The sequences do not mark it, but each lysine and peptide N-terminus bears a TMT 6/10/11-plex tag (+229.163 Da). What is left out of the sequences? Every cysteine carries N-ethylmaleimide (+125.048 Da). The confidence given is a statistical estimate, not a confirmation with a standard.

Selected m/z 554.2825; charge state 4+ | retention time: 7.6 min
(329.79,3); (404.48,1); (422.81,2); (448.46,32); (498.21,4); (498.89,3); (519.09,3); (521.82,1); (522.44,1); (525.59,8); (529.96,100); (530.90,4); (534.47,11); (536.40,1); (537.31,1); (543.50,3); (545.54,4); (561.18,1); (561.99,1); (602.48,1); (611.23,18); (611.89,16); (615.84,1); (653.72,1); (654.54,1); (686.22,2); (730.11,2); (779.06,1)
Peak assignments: y9^2 (498.21), y11^2 +PE (611.23), b5^2 (329.79), b8-98^2 (448.46), precursor-98^4 (529.96)
Match: GSGARPAS(+79.97)PESTPRPGQPR, 0.75
Measured neutral mass: 2213.101 Da

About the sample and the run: Sample: Mus musculus. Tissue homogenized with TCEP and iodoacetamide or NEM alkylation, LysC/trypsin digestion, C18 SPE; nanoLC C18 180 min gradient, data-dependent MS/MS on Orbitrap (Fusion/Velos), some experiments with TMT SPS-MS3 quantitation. Proteins were digested with trypsin. Recorded with CID fragmentation (instrument: LTQ Orbitrap Velos). MS2 resolution: low (0.5 m/z tolerance).